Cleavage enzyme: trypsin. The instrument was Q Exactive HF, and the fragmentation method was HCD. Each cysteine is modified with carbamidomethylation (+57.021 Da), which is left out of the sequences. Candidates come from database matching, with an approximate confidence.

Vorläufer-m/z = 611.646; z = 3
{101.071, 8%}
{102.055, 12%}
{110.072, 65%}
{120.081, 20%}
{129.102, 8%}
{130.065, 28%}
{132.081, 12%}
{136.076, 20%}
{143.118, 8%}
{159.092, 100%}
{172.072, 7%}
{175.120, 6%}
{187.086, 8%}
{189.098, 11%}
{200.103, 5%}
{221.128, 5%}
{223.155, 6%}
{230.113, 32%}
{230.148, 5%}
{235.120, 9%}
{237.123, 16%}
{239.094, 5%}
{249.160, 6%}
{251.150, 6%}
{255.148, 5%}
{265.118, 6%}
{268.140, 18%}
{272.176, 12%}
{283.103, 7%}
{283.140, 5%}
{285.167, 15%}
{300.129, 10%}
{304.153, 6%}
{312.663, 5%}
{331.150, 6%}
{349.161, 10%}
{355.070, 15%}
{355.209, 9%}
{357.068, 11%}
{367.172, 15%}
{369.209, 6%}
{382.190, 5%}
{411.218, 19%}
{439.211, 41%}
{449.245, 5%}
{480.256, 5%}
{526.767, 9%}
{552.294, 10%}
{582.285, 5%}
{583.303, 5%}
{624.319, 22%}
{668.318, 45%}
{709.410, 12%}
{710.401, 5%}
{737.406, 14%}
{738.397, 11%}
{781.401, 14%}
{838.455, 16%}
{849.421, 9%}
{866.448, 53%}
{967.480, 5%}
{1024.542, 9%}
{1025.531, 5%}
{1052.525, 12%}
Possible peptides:
* QRPGQGLEWIGMIHPN (prob. 99%)
Chemical formula: C81H125N25O22S; Theoretical neutral mass: 1831.9152 Da; Intensity explained: 65%; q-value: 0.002; Specificity: one end was not made by the enzyme
Ion assignments: immonium W (159.092) | immonium H (110.072) | b8 (866.448) | y6 (668.318) | internal-GMIH (439.211) | y2 (230.113) | b6 (624.319) | b2-NH3 (268.140) | a8 (838.455) | y3 (367.172) | b2 (285.167) | b7 (737.406) | y7 (781.401) | b9 (1052.525) | immonium E (102.055) | a7 (709.410) | y3-H2O (349.161) | internal-HP (235.120) | b9++ (526.767) | b8-NH3 (849.421) | a1 (101.071) | b7++ (369.209) | internal-IH (251.150) | b6-NH3++ (304.153) | internal-IH-CO (223.155) | y8 (967.480) | internal-PGQGLE (582.285) | internal-PGQ (283.140) | b6++ (312.663) | y4 (480.256) | internal-MIH (382.190) | b10++ (583.303)